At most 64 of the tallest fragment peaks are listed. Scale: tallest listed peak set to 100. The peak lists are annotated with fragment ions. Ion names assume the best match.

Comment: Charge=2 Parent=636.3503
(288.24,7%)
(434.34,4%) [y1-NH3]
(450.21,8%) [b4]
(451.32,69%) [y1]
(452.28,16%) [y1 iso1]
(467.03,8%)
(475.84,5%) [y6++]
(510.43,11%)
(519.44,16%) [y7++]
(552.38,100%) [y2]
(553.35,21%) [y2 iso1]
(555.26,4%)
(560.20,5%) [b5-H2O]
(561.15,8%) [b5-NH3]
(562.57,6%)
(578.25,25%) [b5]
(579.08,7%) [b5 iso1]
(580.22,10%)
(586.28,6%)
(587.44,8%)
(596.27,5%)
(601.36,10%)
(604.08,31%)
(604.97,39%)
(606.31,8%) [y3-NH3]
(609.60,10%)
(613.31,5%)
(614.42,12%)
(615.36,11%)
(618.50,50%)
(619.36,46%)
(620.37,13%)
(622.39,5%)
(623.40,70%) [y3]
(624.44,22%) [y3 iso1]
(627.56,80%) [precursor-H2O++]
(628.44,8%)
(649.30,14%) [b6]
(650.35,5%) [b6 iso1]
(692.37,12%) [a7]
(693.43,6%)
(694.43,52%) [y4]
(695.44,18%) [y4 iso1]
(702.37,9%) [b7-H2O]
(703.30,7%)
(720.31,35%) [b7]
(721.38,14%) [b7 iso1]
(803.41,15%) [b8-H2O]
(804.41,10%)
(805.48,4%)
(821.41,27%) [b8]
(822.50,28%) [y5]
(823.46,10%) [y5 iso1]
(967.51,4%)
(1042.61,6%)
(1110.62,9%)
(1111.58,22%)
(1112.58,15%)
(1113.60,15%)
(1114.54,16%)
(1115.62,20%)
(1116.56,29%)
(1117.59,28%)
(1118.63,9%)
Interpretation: FSSQQAATK[+304.2071] - confident, 99%
Elemental formula: C49[13C]7H91N13[15N]2O18
Error: +1.4 ppm
Explained intensity: 58%
Backbone bonds with an ion: 7 of 8
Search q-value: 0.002
From protein: PC4 and SFRS1-interacting protein (PSIP1, O75475)
Residues: 92-100
Neutral mass: 1270.686 Da
Order not fixed by the main ion series: F1-S2

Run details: Biological source: Homo sapiens. Conditions of this sample: material: retina (macular punch inferior to fovea); mixed in multiplex: post-mortem interval 12 h and 18 h, 7 donors; fraction: high pH fraction 17% acetonitrile. Digestion was done with trypsin. Recorded with CID fragmentation (instrument: Orbitrap Eclipse). Fragment masses are of low resolution, good to about 0.5 m/z.